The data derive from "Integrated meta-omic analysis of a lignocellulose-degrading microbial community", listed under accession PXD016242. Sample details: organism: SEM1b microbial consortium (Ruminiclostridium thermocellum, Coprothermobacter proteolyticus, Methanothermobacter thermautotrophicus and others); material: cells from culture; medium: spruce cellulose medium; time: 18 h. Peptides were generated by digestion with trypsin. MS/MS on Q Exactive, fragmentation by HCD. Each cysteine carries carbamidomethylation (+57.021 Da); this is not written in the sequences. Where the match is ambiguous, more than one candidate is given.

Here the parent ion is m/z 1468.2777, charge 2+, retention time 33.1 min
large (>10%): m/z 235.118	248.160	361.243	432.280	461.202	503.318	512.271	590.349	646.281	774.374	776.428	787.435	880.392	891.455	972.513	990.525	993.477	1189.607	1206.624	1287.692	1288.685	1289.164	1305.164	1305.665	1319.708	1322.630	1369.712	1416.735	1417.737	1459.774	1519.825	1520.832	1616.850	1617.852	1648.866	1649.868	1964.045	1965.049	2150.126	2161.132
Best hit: VVKPFTDANPHITVEPTVVDWSAALTK
Match probability: 0.99
Modifications: none
Calculated mass: 2934.5491 Da
Cleavages seen: 15 of 26
From protein: Extracellular solute-binding protein family 1 (Cthe_1020, A3DE73)
Species: Acetivibrio thermocellus
Precursor neutral mass: 2934.541 Da
Peaks accounted for: 235.118 -> int. PH | 248.160 -> y2 | 361.243 -> y3 | 432.280 -> y4 | 461.202 -> int. PFTD | 503.318 -> y5 | 512.271 -> int. PTVVD | 590.349 -> y6 | 646.281 -> int. PFTDAN | 776.428 -> y7 | 787.435 -> b7 | 891.455 -> y8 | 972.513 -> b9 | 990.525 -> y9 | 1189.607 -> b11-NH3 | 1206.624 -> b11 | 1287.692 -> y12 | 1288.685 -> y12 isotope | 1305.164 -> y24++ | 1305.665 -> y24++ isotope | 1319.708 -> b12 | 1416.735 -> y13 | 1417.737 -> y13 isotope | 1459.774 -> p-NH3++ | 1519.825 -> b14 | 1520.832 -> b14 isotope | 1616.850 -> y15 | 1617.852 -> y15 isotope | 1648.866 -> b15 | 1649.868 -> b15 isotope | 1964.045 -> y18 | 1965.049 -> y18 isotope